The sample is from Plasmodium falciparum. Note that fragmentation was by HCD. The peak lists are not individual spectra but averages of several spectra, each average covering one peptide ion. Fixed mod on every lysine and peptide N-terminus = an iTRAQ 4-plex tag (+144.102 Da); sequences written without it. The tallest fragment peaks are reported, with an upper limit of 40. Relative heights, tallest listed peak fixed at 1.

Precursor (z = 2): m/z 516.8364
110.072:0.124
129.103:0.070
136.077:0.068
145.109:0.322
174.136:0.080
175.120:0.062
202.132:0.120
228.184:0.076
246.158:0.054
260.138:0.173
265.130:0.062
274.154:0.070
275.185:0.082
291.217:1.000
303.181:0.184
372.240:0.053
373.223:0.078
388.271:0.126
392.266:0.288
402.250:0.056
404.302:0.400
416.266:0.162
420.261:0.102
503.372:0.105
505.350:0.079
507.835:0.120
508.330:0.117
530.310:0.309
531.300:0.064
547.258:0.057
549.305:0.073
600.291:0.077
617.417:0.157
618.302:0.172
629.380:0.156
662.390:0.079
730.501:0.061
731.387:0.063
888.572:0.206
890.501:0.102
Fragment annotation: [(291.217, "y1"), (404.302, "y2"), (145.109, "cleaved tag"), (530.310, "b4"), (303.181, "b2"), (416.266, "b3"), (617.417, "y4"), (629.380, "b5"), (388.271, "a3"), (507.835, "parent-H2O^2"), (202.132, "b1"), (508.330, "parent-NH3^2"), (503.372, "y3"), (275.185, "a2"), (174.136, "a1"), (730.501, "y5")]
Peptide call: GTLNVLK
Reliability: 0.99
Formula: C41[13C]6H85N11[15N]2O12
Explained intensity: 60%
Backbone bonds with an ion: 6 of 6
Source protein: ATPase ASNA1 homolog (PFD0725c, Q8I1T8)
Taxon: Plasmodium falciparum
Order not fixed by the main ion series: none